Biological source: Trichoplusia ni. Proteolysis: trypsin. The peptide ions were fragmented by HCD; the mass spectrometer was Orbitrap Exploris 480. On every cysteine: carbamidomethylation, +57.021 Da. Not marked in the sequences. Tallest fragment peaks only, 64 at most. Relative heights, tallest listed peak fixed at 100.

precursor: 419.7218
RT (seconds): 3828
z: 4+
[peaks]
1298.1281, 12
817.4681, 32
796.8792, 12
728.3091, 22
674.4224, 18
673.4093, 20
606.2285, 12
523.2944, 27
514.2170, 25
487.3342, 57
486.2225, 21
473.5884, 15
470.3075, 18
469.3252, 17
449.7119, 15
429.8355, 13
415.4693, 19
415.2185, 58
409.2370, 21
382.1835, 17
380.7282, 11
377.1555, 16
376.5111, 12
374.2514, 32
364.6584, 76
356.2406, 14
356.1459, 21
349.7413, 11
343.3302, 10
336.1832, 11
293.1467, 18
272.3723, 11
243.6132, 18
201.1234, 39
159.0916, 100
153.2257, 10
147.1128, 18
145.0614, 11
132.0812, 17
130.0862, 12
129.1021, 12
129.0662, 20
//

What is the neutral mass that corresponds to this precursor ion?
Result 1674.858 Da; calc: (m/z − 1.00728) × 4.

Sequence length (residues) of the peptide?
Its length is 14 residues.

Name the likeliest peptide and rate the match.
{"EQHHVDLGSWLRAK": 0.99}

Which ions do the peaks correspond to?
{"y1-H2O": 129.1021, "y1-NH3": 130.0862, "int(GS)": 145.0614, "y1": 147.1128, "imm(W)": 159.0916, "y2-NH3": 201.1234, "y3-H2O": 356.2406, "b6-H2O 2+": 364.6584, "y3": 374.2514, "b3-H2O": 377.1555, "y6 2+": 380.7282, "y7 2+": 409.2370, "p-H2O 4+": 415.2185, "p-NH3 4+": 415.4693, "b8-H2O 2+": 449.7119, "y4-H2O": 469.3252, "y4-NH3": 470.3075, "y12 3+": 473.5884, "y4": 487.3342, "b4-H2O": 514.2170, "y9 2+": 523.2944, "y5": 673.4093, "b6-H2O": 728.3091, "y7": 817.4681}

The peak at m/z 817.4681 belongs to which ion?
Ion: y7. m/z: 817.4681. Corresponds to the last 7 residues (GSWLRAK), charge 1+.